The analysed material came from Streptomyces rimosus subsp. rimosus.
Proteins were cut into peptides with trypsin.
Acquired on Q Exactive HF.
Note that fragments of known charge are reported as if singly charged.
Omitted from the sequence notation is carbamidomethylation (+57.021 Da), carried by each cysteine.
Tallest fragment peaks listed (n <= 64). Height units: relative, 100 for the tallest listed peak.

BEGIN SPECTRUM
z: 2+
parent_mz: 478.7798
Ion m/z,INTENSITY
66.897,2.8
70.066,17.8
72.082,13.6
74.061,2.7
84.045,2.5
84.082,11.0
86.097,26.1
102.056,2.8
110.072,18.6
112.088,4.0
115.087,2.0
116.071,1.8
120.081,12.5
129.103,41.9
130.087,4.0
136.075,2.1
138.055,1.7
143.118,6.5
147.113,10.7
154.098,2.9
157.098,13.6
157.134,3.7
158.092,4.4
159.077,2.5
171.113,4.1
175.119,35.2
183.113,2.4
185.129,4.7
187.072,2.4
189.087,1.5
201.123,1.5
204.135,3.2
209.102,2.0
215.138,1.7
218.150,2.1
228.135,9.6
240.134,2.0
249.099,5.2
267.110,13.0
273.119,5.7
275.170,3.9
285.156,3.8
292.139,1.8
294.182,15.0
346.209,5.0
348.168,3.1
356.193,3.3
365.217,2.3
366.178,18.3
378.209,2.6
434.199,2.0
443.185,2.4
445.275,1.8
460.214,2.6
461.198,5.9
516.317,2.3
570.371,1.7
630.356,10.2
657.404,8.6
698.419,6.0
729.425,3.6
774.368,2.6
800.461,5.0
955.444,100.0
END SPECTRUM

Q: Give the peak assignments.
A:
147.113: y1
204.135: y2
275.170: y3
346.209: y4
445.275: y5
516.317: y6
630.356: y7
729.425: y8
365.217: y8(2+)
800.461: y9
157.098: b2
228.135: b3
130.087: y1-NH3
129.103: a2
285.156: int. AVN
356.193: int. AVNA
72.082: imm V
84.082: imm K-NH3

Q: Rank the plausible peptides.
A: {"GVAVNAVAAGK": "99%"}